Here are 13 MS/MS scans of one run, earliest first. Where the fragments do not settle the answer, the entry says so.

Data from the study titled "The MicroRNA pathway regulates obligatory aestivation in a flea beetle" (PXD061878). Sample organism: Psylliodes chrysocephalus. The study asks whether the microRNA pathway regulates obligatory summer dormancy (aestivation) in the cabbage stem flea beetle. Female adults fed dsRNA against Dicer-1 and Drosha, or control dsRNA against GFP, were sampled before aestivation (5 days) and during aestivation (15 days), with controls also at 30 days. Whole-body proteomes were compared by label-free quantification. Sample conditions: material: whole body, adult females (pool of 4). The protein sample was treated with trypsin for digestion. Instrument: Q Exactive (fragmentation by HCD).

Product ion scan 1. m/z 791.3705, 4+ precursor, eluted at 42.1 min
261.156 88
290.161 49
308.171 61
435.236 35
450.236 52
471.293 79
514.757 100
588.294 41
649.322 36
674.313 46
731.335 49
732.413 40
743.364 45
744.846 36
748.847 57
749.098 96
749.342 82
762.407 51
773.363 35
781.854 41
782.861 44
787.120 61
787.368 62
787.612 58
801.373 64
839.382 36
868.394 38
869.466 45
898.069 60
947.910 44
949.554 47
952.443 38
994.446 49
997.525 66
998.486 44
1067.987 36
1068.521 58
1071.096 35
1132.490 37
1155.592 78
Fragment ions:
261.156  y2
290.161  b3-H2O
308.171  b3
435.236  y7²⁺
450.236  b8²⁺
471.293  y4
514.757  b9²⁺
588.294  b10²⁺
649.322  b6
674.313  b12²⁺
731.335  b13²⁺
732.413  y6
743.364  y14²⁺
748.847  y27⁴⁺
749.098  y27⁴⁺ 13C
749.342  y27⁴⁺ 13C2
762.407  b7
781.854  b14²⁺
787.120  precursor-NH3⁴⁺
787.368  precursor-NH3⁴⁺ 13C
787.612  precursor-NH3⁴⁺ 13C2
839.382  b15²⁺
869.466  y7
898.069  b25³⁺
947.910  b17²⁺
952.443  y26³⁺
994.446  y19²⁺
997.525  y9
1067.987  y20²⁺
1132.490  y21²⁺
1155.592  y11
Candidate: GLHGFHIHEFGDNTN(+0.98)GC(+57.02)ISAGAHFNPLNK - 0.95
Precursor mass error: +0.1 ppm | Intensity explained: 81% | Source protein: Superoxide dismutase [Cu-Zn] (PSYICH_LOCUS7006, A0A9P0CWJ3) | Order not fixed by the main ion series: G1-L2, G4-H6, G11-D12, G16-C17, S19-A20, G21-A22, F24-N25, P26-L27, N28-K29

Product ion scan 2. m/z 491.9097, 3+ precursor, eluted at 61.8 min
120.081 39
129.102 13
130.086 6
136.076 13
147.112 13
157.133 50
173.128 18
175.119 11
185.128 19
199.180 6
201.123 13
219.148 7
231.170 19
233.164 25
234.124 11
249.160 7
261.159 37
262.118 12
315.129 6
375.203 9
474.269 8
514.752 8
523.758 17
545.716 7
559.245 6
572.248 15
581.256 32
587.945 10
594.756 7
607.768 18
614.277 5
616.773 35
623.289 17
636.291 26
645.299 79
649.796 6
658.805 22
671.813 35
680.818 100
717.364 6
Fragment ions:
129.102  y1-H2O
130.086  y1-NH3
136.076  imm. Y
147.112  y1
157.133  a2
185.128  b2
315.129  AGAD internal
375.203  y6-NH3²⁺
514.752  y8-H2O²⁺
523.758  y8²⁺
636.291  y11-H2O²⁺
645.299  y11²⁺
671.813  y12-H2O²⁺
680.818  y12²⁺
Candidate: LAGADIETYLLEK with a calcium ion in place of two protons (+37.947 Da) (unlocalised) - 0.30; alternatively other - 0.70

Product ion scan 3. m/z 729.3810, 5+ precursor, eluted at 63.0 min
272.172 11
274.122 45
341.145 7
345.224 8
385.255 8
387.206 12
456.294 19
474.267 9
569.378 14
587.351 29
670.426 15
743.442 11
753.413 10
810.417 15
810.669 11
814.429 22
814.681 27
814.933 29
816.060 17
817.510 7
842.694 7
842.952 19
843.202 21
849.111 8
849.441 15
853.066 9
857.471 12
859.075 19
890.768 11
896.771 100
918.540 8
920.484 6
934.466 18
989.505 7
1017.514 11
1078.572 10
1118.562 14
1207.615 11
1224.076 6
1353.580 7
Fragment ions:
274.122  b2
341.145  PNE internal
345.224  y3
387.206  b3
474.267  y4
587.351  y5
743.442  y7
849.111  y23³⁺
849.441  y23³⁺ 13C
920.484  y16²⁺
1017.514  y9
1078.572  b9-H2O
1118.562  y10
Candidate: C(+57.02)IIPNELKQPGVIDSHLVMHQLTC(+57.02)NGVLEGIR at M+2 - 0.80; alternatively other - 0.20

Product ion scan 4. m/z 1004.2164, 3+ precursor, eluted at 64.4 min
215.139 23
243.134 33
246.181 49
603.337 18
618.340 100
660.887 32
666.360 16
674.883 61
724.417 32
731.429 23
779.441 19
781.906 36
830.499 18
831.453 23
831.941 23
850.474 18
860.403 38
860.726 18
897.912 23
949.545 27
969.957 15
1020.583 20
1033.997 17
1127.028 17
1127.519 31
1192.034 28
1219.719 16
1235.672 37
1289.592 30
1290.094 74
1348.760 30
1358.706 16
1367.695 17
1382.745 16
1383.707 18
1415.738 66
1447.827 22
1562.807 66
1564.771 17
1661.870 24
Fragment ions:
215.139  TL internal
243.134  LE internal
246.181  y2
603.337  y5
618.340  b13²⁺
666.360  b6
674.883  b14²⁺
724.417  b15²⁺
731.429  y6
779.441  b7
781.906  y14²⁺
830.499  y7
850.474  b8
949.545  b9
1020.583  b10
1235.672  b13
1348.760  b14
1358.706  y12
1415.738  y13
1447.827  b15
1562.807  y14
1661.870  y15
Candidate: KATLHDIAVATGGIVFGDDANIVKLEDVK at M+1 - 0.99
Intensity explained: 63% | Source protein: Heat shock protein 60 (PSYICH_LOCUS5793, A0A9P0CME0) | Order not fixed by the main ion series: K1-D6, T11-G13, D18-I22, L25-D27, V28-K29

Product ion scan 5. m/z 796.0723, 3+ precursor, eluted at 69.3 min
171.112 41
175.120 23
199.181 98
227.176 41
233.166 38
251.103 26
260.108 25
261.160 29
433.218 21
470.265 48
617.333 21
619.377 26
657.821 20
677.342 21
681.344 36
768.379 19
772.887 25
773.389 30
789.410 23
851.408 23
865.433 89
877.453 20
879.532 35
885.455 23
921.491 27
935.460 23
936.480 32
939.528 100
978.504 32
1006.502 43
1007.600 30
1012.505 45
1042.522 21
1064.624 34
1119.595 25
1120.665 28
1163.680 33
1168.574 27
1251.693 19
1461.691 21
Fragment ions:
171.112  b2
619.377  y6
879.532  y8
885.455  y16²⁺
978.504  y18²⁺
1007.600  y9
1042.522  y19²⁺
1120.665  y10
1251.693  y11
Candidate: VAMQDATAQM(+15.99)AMLQFISSGLKK at M+1 - 0.70; alternatively VAMQDATAQMAM(+15.99)LQFISSGLKK at M+1 - 0.20
The doubt is over which residue is modified.
Source protein: Aconitate hydratase, mitochondrial (PSYICH_LOCUS15597, A0A9P0GMS2)

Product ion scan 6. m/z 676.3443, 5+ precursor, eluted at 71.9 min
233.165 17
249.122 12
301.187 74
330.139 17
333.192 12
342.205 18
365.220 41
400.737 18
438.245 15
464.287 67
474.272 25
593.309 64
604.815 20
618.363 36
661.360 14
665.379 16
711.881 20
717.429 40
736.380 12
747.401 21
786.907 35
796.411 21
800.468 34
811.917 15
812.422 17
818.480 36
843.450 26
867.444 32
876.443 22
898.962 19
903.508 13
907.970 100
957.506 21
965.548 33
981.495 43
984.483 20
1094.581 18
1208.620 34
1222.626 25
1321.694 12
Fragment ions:
249.122  TF internal
301.187  y3
333.192  y6²⁺
365.220  b4
438.245  y4
464.287  b5
604.815  y11²⁺
618.363  b7
661.360  y12²⁺
665.379  y6
711.881  y13²⁺
717.429  b8
747.401  y14²⁺
796.411  y7
800.468  b9-H2O
811.917  y15²⁺
812.422  y15²⁺ 13C
818.480  b9
867.444  y8
876.443  y16²⁺
965.548  b10
981.495  y9
984.483  y18²⁺
1094.581  y10
1208.620  y11
1321.694  y12
Candidate: VPPAVPGVTFLSGGQ(+0.98)SEEEATINLNAMNLHPGK at M+2 - 0.50; alternatively VPPAVPGVTFLSGGQSEEEATINLNAMNLHPGK at M+3 - 0.40
The 1 Da shift has two readings: isotope or deamidation.
Source protein: Fructose-bisphosphate aldolase (PSYICH_LOCUS3347, A0A9P0G9X2)

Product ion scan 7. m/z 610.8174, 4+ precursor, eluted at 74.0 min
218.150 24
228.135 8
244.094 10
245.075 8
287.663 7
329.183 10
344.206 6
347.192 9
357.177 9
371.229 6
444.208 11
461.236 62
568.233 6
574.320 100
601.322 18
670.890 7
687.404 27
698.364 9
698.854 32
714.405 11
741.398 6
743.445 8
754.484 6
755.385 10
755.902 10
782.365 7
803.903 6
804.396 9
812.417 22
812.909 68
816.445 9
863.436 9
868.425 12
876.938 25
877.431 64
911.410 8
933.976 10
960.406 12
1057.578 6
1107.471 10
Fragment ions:
218.150  y2
228.135  LN internal
244.094  NE internal
245.075  DE internal
287.663  y5²⁺
329.183  y3-H2O
344.206  y6²⁺
347.192  y3
357.177  LNE internal
371.229  b3
444.208  y4-NH3
461.236  y4
574.320  y5
601.322  b5
687.404  y6
698.854  b12²⁺
714.405  b6
803.903  b14-H2O²⁺
804.396  b14-NH3²⁺
812.909  b14²⁺
816.445  y7
868.425  b15-H2O²⁺
877.431  b15²⁺
933.976  b16²⁺
1057.578  b9
Candidate: KLETELQ(+0.98)TLHSDLDELLNEAK - 0.90
Precursor mass error: +1.0 ppm | Intensity explained: 78% | Source protein: Myosin heavy chain, muscle (PSYICH_LOCUS1747, A0A9P0CBR1) | Order not fixed by the main ion series: K1-E3, T4-E5, Q7-L9, H10-D12, L13-D14, A20-K21

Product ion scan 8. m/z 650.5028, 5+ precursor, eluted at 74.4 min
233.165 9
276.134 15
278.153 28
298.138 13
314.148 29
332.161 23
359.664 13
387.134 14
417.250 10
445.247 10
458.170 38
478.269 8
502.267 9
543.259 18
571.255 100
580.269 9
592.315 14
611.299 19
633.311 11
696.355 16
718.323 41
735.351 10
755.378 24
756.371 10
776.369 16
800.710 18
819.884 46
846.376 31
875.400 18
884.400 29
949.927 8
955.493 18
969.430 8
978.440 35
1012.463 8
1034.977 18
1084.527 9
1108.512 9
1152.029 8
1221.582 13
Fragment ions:
276.134  FQ internal
278.153  y2
298.138  PEA internal
314.148  PSF-H2O internal
332.161  PSF internal
387.134  b3
445.247  PSFL internal
458.170  b4
478.269  y4
502.267  PSFLG internal
543.259  a5
571.255  b5
592.315  y5
611.299  y10²⁺
633.311  PSFLGM internal
696.355  y12²⁺
718.323  b6
755.378  y6
776.369  y13²⁺
800.710  y21³⁺
819.884  y14²⁺
846.376  b7
875.400  y15-H2O²⁺
884.400  y15²⁺
949.927  y16²⁺
955.493  y8
969.430  y17-H2O²⁺
978.440  y17²⁺
1012.463  b9-H2O
1034.977  y18²⁺
1084.527  y9
1108.512  y19²⁺
1152.029  y20²⁺
1221.582  y10
Candidate: C(+57.02)PEALFQPSFLGMESC(+57.02)GIHETVYNSIMK at M+3 - 0.99
Intensity explained: 92% | Order not fixed by the main ion series: C1-E3, G17-I18, T21-V22, S25-I26, M27-K28

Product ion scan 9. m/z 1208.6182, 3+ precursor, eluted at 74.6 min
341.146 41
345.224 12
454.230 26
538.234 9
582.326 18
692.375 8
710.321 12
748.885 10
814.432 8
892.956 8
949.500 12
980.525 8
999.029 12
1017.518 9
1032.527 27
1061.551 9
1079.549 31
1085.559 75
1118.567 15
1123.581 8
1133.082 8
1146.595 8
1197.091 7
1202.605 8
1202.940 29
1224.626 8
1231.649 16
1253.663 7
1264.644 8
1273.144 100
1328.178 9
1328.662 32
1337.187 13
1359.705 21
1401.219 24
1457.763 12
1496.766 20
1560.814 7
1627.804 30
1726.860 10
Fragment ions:
341.146  PNE internal
345.224  y3
454.230  IPNE internal
582.326  PNELK internal
710.321  b6
748.885  y13²⁺
892.956  b16²⁺
949.500  b17²⁺
999.029  b18²⁺
1017.518  y9
1032.527  y18²⁺
1061.551  b9-H2O
1079.549  b9
1085.559  y29³⁺
1118.567  y10
1133.082  b20²⁺
1146.595  y20²⁺
1197.091  b21²⁺
1202.605  precursor-H2O³⁺
1202.940  precursor-NH3³⁺
1224.626  y22²⁺
1231.649  y11
1253.663  b22²⁺
1264.644  y23-NH3²⁺
1273.144  y23²⁺
1328.178  y24-H2O²⁺
1328.662  y24-NH3²⁺
1337.187  y24²⁺
1359.705  y12
1401.219  y25²⁺
1457.763  y26²⁺
1496.766  y13
1560.814  b14
1627.804  y14
1726.860  y15
Candidate: C(+39.99)IIPNELKQPGVIDSHLVMHQLTC(+57.02)NGVLEGIR - 0.70; alternatively other - 0.30

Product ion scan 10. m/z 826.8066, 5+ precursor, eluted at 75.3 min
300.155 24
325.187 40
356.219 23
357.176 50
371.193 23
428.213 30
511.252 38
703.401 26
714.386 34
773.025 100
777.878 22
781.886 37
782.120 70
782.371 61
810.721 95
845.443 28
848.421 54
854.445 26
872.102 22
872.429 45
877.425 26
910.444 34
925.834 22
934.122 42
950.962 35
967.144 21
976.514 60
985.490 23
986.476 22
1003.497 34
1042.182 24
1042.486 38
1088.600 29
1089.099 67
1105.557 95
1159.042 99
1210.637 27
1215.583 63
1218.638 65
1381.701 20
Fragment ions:
300.155  DAI internal
325.187  PQV internal
356.219  b3
357.176  VADA internal
371.193  ADAI internal
511.252  PQVAD internal
714.386  b6
773.025  y19³⁺
810.721  y20³⁺
845.443  b7
848.421  y21³⁺
872.102  y22³⁺
872.429  y22³⁺ 13C
877.425  y14²⁺
910.444  y23³⁺
934.122  y24³⁺
950.962  y15²⁺
967.144  y25³⁺
985.490  b9-H2O
986.476  b9-NH3
1003.497  b9
1042.182  y27³⁺
1159.042  y19²⁺
1215.583  y20²⁺
1381.701  b13-NH3
Candidate: LLEMNLMSAPQVADAILGNNMFTHYDRPHVAQLC(+57.02)EK at M+3 - 0.85; alternatively other - 0.15
Intensity explained: 60% | Source protein: Clathrin heavy chain (PSYICH_LOCUS11920, A0A9P0GDL2) | Order not fixed by the main ion series: L1-E3, M4-L6, S8-A9, P10-Q11, G18-M21, T23-K36

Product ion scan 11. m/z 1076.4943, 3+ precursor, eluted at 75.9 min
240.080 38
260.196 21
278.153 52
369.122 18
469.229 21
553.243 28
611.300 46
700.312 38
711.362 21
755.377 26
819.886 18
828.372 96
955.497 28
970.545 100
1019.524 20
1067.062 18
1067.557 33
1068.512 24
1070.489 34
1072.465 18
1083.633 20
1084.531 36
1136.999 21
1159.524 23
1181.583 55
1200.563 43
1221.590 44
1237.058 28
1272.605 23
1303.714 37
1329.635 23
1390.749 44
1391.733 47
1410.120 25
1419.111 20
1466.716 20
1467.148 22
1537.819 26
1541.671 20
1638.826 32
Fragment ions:
240.080  b2-H2O
278.153  y2
369.122  b3
553.243  b5
611.300  y10²⁺
700.312  b6
755.377  y6
819.886  y14²⁺
828.372  b7
955.497  y8
1070.489  precursor-H2O³⁺
1072.465  b19²⁺
1084.531  y9
1136.999  b20²⁺
1159.524  b10
1200.563  y21²⁺
1221.590  y10
1237.058  b22²⁺
1272.605  b11
1329.635  b12
1410.120  b25-H2O²⁺
1419.111  b25²⁺
1467.148  b26-NH3²⁺
Candidate: C(+57.02)PE(-18.01)ALFQPSFLGMESC(+57.02)GIHETVYNSIMK - 0.55; alternatively other - 0.45

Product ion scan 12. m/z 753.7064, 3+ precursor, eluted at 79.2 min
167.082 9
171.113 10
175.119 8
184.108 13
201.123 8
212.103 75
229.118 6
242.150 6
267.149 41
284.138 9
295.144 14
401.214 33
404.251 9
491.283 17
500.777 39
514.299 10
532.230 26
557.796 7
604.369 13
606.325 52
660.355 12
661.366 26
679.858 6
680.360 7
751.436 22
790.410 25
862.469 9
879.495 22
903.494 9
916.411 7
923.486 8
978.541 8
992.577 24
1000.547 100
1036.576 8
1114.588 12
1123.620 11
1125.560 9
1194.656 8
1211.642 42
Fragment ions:
171.113  b2
404.251  y4
491.283  y5
604.369  y6
751.436  y7
862.469  y8-NH3
879.495  y8
992.577  y9
1123.620  y10
1194.656  y11
Candidate: VAMQDATAQM(+15.99)AMLQFISSGLK at M+2 - 0.85; alternatively VAM(+15.99)QDATAQMAMLQFISSGLK at M+2 - 0.15
The doubt is over which residue is modified.
Intensity explained: 19% | Source protein: Aconitate hydratase, mitochondrial (PSYICH_LOCUS15597, A0A9P0GMS2) | Order not fixed by the main ion series: V1-A2, M3-M10, S18-K21

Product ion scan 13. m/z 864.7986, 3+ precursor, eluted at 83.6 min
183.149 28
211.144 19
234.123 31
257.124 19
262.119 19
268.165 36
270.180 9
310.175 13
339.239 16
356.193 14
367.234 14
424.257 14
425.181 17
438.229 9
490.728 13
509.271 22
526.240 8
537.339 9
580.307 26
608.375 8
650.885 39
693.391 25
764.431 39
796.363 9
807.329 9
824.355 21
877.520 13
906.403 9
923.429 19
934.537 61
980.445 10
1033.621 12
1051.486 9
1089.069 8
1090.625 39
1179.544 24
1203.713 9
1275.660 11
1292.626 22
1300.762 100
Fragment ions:
183.149  IP-CO internal
211.144  IP internal
234.123  a2
257.124  GAQ internal
262.119  b2
268.165  PLG internal
270.180  GIV internal
310.175  y2
356.193  VGAQ internal
367.234  PLGV internal
424.257  PLGVG internal
425.181  b3
438.229  y3
509.271  y4
537.339  PLGVGI internal
580.307  y5
650.885  y13²⁺
693.391  y6
764.431  y7
796.363  a8
807.329  b8-NH3
824.355  b8
877.520  y8
906.403  b9-NH3
923.429  b9
934.537  y9
980.445  b10
1051.486  b11
1090.625  y11
1179.544  b12
1203.713  y12
1292.626  b13
1300.762  y13
Candidate: NFYGGN(+0.98)GIVGAQIPLGVGIALAAQYK - 0.90
Precursor mass error: -0.3 ppm | Intensity explained: 91% | Source protein: Pyruvate dehydrogenase E1 component subunit alpha (PSYICH_LOCUS2013, A0A9P0CGI7) | Order not fixed by the main ion series: N1-F2, G4-I8, G16-V17, Y25-K26